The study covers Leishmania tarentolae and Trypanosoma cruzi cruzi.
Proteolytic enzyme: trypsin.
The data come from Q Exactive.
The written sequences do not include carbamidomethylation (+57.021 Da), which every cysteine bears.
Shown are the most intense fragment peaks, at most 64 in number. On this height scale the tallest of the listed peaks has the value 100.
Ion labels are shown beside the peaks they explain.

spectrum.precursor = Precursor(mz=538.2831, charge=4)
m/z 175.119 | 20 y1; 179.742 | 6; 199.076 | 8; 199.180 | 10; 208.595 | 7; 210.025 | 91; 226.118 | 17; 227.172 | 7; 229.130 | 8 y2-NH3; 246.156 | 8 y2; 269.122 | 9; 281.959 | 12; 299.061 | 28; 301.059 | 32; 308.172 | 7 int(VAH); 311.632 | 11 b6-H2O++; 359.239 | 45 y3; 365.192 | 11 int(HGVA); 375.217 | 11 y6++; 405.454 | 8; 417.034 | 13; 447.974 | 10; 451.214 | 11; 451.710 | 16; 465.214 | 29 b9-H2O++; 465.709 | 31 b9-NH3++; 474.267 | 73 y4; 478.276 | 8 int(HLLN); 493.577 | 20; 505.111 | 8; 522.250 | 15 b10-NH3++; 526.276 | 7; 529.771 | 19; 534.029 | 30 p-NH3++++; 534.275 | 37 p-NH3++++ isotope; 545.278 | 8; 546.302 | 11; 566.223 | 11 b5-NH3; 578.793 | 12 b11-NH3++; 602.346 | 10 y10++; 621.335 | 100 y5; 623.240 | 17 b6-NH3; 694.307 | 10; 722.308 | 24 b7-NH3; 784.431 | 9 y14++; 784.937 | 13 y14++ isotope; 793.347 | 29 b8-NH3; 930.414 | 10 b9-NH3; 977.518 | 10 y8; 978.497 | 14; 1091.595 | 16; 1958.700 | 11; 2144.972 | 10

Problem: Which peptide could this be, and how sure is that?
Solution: {"QDTTHGVAHLLNNKFDIAR": 0.99}

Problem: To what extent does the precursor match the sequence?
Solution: That is an error of +0.2 ppm, since the calculated m/z is 538.2830.